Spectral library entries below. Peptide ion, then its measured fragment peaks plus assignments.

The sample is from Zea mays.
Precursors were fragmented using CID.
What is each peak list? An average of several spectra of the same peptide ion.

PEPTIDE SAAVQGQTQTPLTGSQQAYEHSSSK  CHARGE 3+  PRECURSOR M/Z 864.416
[299.164, 14.7] int. AVQ
[301.180, 9.6] a4
[302.185, 15.2]
[329.180, 32.3] b4
[457.236, 41.9] b5
[543.252, 11.0]
[545.250, 10.5]
[603.235, 9.9]
[631.322, 6.5]
[643.311, 10.0]
[654.781, 13.6] y12++
[674.303, 22.6] y6
[727.363, 9.5]
[749.010, 20.8]
[750.856, 26.1]
[755.010, 19.9]
[783.019, 17.5]
[786.415, 10.4]
[788.368, 21.5]
[810.375, 61.0] y15++
[811.708, 19.8] y23+++
[812.711, 19.8]
[837.363, 15.5] y7
[853.392, 12.7]
[856.887, 10.3]
[858.414, 34.5] parent-H2O+++
[858.731, 22.1] parent-NH3+++
[860.899, 39.4] y16++
[871.416, 8.8] b9
[874.385, 7.9]
[885.387, 11.1]
[908.402, 18.7] y8
[910.393, 3.5]
[914.361, 8.9]
[924.934, 17.8] y17++
[926.432, 26.7]
[928.334, 7.8]
[966.956, 10.6] y18-NH3++
[967.444, 16.0] y18-NH3++ isotope
[975.456, 30.0] y18++
[1039.975, 24.7]
[1067.993, 100.0] y20++
[1124.001, 37.7]
[1132.026, 71.2] y21++
[1181.558, 6.1] y22++
[1217.567, 14.8]
Reliability: secure, 99%

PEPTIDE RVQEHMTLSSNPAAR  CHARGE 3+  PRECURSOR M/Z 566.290
[311.669, 18.6]
[325.664, 25.2] b5++
[414.239, 25.1] y4
[432.699, 17.4] b7-H2O++
[441.709, 27.3] b7++
[462.232, 14.9]
[485.272, 12.0] a4
[489.243, 12.5] b8-H2O++
[513.269, 26.4] b4
[528.282, 14.0] y5
[541.771, 8.4] b9++
[560.609, 26.7] parent-NH3+++
[615.310, 34.2] y6
[633.296, 11.7] b5-NH3
[650.328, 57.8] b5
[688.332, 5.3]
[702.342, 100.0] y7
[735.328, 6.3]
[753.373, 9.9]
[815.423, 44.4] y8
[882.419, 7.8] b7
[898.464, 5.3] y9-H2O
[916.473, 58.2] y9
[918.462, 4.3]
[1047.503, 7.0] y10
Reliability: secure, 99%

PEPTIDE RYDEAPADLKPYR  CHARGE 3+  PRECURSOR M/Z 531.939
[284.115, 5.7] int. PAD
[296.193, 5.2]
[338.706, 9.4] y5++
[348.159, 4.5]
[366.166, 6.9]
[369.202, 6.8]
[402.228, 44.5]
[417.215, 9.4] y3-H2O
[418.164, 5.2] b3-NH3
[418.202, 15.4] y3-NH3
[418.234, 5.8]
[420.211, 7.7]
[425.238, 4.7]
[435.194, 19.5] b3
[435.225, 94.6] y3
[435.449, 2.8]
[436.234, 13.6] y3 isotope
[437.245, 6.7] y3 2nd isotope
[465.238, 43.2]
[519.299, 6.5]
[536.235, 7.7] a4
[562.282, 15.0]
[563.325, 39.4] y4
[564.230, 60.8] b4
[564.320, 19.1] y4 isotope
[598.348, 33.3]
[607.268, 19.4] a5
[608.287, 9.0]
[633.357, 4.3]
[635.266, 100.0] b5
[661.356, 40.6]
[665.386, 3.8]
[676.401, 31.4] y5
[697.415, 13.0]
[775.365, 9.7] a7
[791.429, 28.5] y6
[793.421, 9.9]
[799.403, 3.4]
[803.349, 6.6] b7
[820.393, 13.4]
[826.453, 44.3]
[862.469, 34.9] y7
[918.380, 89.7] b8
[925.526, 17.0]
[959.525, 12.5] y8
[961.519, 6.4]
Reliability: secure, 99%